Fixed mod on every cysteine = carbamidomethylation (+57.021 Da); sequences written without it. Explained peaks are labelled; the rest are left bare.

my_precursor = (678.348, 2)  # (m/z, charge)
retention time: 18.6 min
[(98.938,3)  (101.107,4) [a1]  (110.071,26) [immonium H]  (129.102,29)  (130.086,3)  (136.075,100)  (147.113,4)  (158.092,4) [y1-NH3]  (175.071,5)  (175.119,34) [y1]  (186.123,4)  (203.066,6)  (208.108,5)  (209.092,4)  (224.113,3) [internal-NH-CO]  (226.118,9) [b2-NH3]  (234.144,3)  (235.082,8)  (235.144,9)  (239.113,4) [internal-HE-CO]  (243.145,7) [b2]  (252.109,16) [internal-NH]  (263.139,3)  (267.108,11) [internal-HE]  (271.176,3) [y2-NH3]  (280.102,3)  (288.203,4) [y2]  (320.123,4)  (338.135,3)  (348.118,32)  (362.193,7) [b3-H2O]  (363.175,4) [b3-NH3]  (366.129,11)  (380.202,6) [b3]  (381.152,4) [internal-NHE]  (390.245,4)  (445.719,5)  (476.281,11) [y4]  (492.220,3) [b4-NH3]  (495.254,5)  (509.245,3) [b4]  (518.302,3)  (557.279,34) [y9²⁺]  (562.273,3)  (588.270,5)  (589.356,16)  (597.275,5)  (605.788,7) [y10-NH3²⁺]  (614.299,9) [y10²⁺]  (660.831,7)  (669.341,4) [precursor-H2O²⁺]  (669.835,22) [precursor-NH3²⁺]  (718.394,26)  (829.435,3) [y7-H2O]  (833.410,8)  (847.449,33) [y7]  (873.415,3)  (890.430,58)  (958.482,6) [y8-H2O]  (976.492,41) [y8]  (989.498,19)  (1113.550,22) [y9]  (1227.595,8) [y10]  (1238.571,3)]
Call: KNHEEEISTLR (0.99)
Modifications: none
Formula: C56H94N18O21
Intensity explained: 46%
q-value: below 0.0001
Protein match: Keratin, type I cytoskeletal 19 (KRT19, P08727)
Location: 216-226
Protein's organism: Homo sapiens

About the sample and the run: The sample was prepared from Homo sapiens. Recorded for this sample: strain: VM-CUB-1; material: cultured cells; genotype: empty vector control; health: urothelial carcinoma; medium: DMEM GlutaMAX with 10% fetal calf serum. enzyme=trypsin. Peptides were fragmented with HCD and the spectra were recorded on Q Exactive.